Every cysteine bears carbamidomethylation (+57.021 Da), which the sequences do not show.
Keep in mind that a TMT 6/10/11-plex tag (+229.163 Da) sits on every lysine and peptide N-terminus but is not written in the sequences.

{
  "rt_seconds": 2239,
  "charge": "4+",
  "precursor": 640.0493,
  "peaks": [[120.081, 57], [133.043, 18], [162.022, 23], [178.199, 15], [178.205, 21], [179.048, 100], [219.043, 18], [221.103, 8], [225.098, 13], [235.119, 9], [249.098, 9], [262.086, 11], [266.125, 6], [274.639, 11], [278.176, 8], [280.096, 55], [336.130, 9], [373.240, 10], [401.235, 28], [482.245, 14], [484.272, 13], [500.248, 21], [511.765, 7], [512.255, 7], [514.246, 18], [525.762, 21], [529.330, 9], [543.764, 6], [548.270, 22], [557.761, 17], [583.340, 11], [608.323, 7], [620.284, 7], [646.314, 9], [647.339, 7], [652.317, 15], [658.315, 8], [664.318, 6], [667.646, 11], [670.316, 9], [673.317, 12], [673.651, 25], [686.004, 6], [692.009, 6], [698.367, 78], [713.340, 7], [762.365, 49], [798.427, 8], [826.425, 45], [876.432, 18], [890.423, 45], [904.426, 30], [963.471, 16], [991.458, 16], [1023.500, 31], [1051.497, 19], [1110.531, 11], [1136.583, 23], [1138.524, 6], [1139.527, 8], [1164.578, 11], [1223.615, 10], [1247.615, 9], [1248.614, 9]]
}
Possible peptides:
* GNM(ox)VDQHSPEEGTRPHFITC, probability 99%
Error: -0.3 ppm | Explained intensity: 54% | Bond coverage: 10 of 19 | Protein: Selenocysteine lyase (Scly, Q9JLI6) | Organism: Mus musculus | Measured neutral mass: 2556.168 Da
Peak assignments:
mz,ion
120.08,Imm-F
133.04,Imm-C(cam)
179.05,y1
262.09,y2-H2O
280.10,y2
373.24,a2
401.24,b2
484.27,b3-CH4SO
514.25,b7²⁺
548.27,b3
557.76,b8²⁺
583.34,b4-CH4SO
647.34,b4
670.32,int(PEEGTR)
673.32,b16³⁺
673.65,b16³⁺ 13C
698.37,b5-CH4SO
713.34,y12-H2O²⁺
762.37,b5
826.43,b6-CH4SO
890.42,b6

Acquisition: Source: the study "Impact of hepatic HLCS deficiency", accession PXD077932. The sample under study is from Mus musculus. Recorded for this sample: run type: fraction series; material: liver; genotype: Hlcs floxed; time: 24 h fasted; tmt mix: eGFP-injected control and iCre-injected Hlcs liver knockout; fraction: 11. The peptides result from digestion with trypsin. Instrument: Orbitrap Fusion Lumos; fragmentation: HCD.